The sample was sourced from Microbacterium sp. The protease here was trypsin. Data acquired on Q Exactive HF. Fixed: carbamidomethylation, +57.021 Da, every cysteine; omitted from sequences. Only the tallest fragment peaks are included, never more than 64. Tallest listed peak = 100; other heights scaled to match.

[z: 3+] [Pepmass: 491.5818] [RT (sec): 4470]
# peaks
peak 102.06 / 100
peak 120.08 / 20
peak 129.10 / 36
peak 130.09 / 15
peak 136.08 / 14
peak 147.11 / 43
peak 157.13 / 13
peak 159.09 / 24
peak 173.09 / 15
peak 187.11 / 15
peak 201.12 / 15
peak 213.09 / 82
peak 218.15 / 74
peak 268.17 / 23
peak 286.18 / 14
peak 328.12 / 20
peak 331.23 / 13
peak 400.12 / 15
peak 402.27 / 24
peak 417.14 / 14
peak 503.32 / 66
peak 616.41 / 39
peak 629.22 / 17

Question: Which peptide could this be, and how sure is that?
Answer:
* WDDPDVEITAIAK: 99%

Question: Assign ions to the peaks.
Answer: 102.06 -> E immonium; 129.10 -> y1-H2O; 130.09 -> y1-NH3; 147.11 -> y1; 159.09 -> W immonium; 173.09 -> int. TA; 201.12 -> y2-NH3; 213.09 -> int. DP; 218.15 -> y2; 268.17 -> int. ITA-H2O; 286.18 -> int. ITA; 328.12 -> int. DDP; 331.23 -> y3; 402.27 -> y4; 417.14 -> b3; 503.32 -> y5; 616.41 -> y6; 629.22 -> b5

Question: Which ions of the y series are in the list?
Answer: y1, y2, y3, y4, y5 and y6.

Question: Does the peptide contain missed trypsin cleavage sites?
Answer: Missed sites: 0.

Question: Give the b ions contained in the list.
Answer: b3 and b5.

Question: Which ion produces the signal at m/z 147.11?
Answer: m/z 147.11 is assigned as y1, that is, the last residue (K), charge 1+.